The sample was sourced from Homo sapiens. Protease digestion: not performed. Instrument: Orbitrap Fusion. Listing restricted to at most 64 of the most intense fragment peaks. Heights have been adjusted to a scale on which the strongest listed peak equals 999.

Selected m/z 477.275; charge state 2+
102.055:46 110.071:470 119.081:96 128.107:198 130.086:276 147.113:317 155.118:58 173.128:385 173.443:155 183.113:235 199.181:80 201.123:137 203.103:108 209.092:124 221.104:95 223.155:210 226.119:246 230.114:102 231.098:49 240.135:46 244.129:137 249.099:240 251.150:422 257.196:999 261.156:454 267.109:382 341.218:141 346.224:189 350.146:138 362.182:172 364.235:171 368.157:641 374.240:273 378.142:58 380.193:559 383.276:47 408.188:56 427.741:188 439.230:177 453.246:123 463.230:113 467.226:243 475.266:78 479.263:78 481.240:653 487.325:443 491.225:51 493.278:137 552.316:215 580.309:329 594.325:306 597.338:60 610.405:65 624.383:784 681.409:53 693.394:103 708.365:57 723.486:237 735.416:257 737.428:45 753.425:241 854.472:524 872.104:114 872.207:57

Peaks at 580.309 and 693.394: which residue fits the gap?
They sit 113.085 apart, and that matches leucine or isoleucine (L/I) (residue mass 113.084).

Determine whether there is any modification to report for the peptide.
No, nothing to report.

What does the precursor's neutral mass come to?
952.535 Da, i.e. (m/z − 1.00728) × 2.

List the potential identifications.
VTEHLINK (99%)

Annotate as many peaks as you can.
mz,ion
102.055,imm(E)
110.071,imm(H)
130.086,y1-NH3
147.113,y1
173.128,a2
183.113,b2-H2O
201.123,b2
203.103,int TE-CO
223.155,int HL-CO
231.098,int TE
244.129,y2-NH3
249.099,int EH-H2O
251.150,int HL
261.156,y2
267.109,int EH
341.218,int LIN
350.146,int TEH-H2O
362.182,int EHL-H2O
364.235,int HLI
368.157,int TEH
374.240,y3
380.193,int EHL
427.741,y7^2
439.230,a4
467.226,b4
481.240,int TEHL
487.325,y4
493.278,int EHLI
552.316,a5
580.309,b5
624.383,y5
693.394,b6
735.416,y6-H2O
753.425,y6
854.472,y7

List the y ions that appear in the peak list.
y1, y2, y3, y4, y5, y6 and y7.

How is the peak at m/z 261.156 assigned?
At m/z 261.156 the ion is y2, which denotes the last 2 residues (NK), charge 1+.

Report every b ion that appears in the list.
b2, b4, b5 and b6.

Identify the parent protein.
Cullin-3 (CUL3, Q13618), residues 81 to 88.